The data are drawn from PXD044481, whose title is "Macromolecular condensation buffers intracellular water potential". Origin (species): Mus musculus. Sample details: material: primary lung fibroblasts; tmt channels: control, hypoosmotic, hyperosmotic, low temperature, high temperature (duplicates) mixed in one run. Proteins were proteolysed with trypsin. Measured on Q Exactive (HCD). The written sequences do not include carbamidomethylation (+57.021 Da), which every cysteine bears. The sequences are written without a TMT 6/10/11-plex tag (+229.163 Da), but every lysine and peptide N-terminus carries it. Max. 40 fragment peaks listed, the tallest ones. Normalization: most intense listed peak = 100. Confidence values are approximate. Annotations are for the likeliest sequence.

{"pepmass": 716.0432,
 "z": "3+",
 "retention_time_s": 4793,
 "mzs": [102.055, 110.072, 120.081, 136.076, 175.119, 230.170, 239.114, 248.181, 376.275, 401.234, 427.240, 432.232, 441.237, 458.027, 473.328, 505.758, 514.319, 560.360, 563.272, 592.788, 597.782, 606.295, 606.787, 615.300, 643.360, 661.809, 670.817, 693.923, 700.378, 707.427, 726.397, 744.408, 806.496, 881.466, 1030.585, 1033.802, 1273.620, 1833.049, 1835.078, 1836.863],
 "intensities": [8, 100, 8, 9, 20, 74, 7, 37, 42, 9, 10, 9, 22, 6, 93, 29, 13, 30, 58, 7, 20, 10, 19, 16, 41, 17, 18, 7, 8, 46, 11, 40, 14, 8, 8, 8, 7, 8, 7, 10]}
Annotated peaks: 376.275 [y1 +K] | 473.328 [y2 +P] | 560.360 [y3 +S] | 707.427 [y4 +F] | 806.496 [y5 +V] | 401.234 [b2 +GN] | 514.319 [b3 +L] | 643.360 [b4 +E] | 744.408 [b5 +T] | 881.466 [b6 +H] | 441.237 [b6++] | 505.758 [b7++ +E] | 563.272 [b8++ +D] | 606.787 [b9++ +S] | 670.817 [b10++ +Q] | 726.397 [b5-H2O] | 432.232 [b6-H2O++] | 597.782 [b9-H2O++] | 661.809 [b10-H2O++] | 239.114 [TH internal] | 102.055 [Imm-E] | 110.072 [Imm-H] | 120.081 [Imm-F] | 230.170 [intact tag]
Rank 1: GNLETHEDSQVFSPK (confidence 0.99)
Formula: C88[13C]8H150N22[15N]2O31; Mass error: -1.4 ppm; Explained intensity: 81%; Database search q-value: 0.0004; Protein match: Zinc finger CCCH domain-containing protein 13 (Zc3h13, E9Q784); Position in protein: 1057-1071